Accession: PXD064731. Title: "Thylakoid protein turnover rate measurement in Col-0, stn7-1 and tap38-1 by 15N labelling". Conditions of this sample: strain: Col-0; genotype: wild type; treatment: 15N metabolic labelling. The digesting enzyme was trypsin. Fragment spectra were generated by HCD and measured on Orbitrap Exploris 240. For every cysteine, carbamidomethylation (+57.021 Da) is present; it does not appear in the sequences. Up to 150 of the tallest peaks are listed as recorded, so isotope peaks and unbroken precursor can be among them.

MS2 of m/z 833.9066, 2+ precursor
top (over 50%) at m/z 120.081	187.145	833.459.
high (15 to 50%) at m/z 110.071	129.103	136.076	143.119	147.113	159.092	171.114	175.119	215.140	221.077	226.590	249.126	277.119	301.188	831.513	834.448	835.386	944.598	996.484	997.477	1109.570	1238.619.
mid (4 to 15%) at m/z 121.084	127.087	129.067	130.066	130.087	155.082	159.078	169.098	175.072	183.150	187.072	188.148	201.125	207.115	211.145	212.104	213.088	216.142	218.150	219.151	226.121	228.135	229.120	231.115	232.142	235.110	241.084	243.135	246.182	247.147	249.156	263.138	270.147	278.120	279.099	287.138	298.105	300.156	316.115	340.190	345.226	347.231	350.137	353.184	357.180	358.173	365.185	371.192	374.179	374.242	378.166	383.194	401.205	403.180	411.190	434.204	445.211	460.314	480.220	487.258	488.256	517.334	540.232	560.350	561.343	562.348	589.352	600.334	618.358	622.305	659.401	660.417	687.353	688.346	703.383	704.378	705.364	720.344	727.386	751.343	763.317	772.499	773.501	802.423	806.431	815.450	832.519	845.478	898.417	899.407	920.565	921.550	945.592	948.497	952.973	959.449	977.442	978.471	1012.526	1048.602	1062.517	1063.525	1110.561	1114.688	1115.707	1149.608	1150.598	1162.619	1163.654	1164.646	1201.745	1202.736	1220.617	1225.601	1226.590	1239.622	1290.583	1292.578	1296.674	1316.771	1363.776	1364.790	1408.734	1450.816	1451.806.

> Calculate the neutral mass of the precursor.
First m/z − 1.00728, then × 2: 1665.799 Da.

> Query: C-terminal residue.
That is arginine (R).

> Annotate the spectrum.
y1 +R = 175.119, y2 +G = 232.142, y3 +L = 345.226, y5 +MI = 589.352, y6 +D = 704.378, y8 +YE = 996.484, y9 +L = 1109.570, y10 +E = 1238.619, y12 +GL = 1408.734, b3 +EEG = 316.115, y6-NH3 = 687.353, y8-H2O = 978.471, b2-H2O = 241.084, b3-H2O = 298.105, b4-H2O = 411.190, b5-H2O = 540.232, EGL internal = 300.156, immonium Y = 136.076, y10 M+1 = 1239.622

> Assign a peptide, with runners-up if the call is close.
* EEGLELYEDMILGR | 99%

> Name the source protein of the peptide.
Pyruvate dehydrogenase E1 component subunit alpha-3, chloroplastic (PDH-E1 ALPHA, O24457), residues 82 to 95 (not unique: other genes encoding it, 2).

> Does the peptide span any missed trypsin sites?
Missed sites: 0.